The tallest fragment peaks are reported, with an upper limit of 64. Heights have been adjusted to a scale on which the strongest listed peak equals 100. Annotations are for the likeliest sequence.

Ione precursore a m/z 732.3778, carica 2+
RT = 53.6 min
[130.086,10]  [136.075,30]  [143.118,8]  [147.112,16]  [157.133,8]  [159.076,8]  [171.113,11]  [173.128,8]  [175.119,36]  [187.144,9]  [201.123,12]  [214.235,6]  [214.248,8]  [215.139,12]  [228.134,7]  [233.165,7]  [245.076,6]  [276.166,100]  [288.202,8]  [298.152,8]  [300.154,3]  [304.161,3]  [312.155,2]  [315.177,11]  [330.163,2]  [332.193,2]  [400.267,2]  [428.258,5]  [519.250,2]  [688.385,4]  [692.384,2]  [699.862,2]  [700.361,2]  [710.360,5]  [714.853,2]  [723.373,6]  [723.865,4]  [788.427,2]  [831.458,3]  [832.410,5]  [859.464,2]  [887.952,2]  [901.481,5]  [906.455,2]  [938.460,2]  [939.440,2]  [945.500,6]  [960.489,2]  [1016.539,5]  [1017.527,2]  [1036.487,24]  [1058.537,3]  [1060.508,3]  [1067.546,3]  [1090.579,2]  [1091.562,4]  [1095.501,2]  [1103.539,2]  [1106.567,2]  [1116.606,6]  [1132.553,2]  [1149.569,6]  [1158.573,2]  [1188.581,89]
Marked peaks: 175.119 [y1], 276.166 [y2], 519.250 [y5], 939.440 [y8], 1036.487 [y9], 1149.569 [y10], 159.076 [b2], 315.177 [b3], 428.258 [b4], 832.410 [b7], 945.500 [b8], 1016.539 [b9], 1188.581 [b11], 1132.553 [y10-NH3], 298.152 [b3-NH3], 400.267 [a4], 723.373 [precursor-H2O++], 723.865 [precursor-NH3++]
Proposed peptide: SARIPC[+57.0215]FLAGDTR
Estimated confidence: near certain
Lower-ranked matches: none close
Mods: carbamidomethylation on C6
Chemical formula: C62H102N20O19S
Monoisotopic mass: 1462.7351 Da
Precursor error: +4.1 ppm
Explained intensity: 57%
Observed mass: 1462.741 Da
Residues whose order the peaks leave open: S1-A2, C6-F7, G10-D11

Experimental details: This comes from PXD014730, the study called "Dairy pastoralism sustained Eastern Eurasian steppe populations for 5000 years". The sample is from Homo sapiens. Recorded for this sample: material: dental calculus; extract: demineralized, SP3 protein extraction. Proteins were subjected to digestion with trypsin. Spectra were acquired on Q Exactive.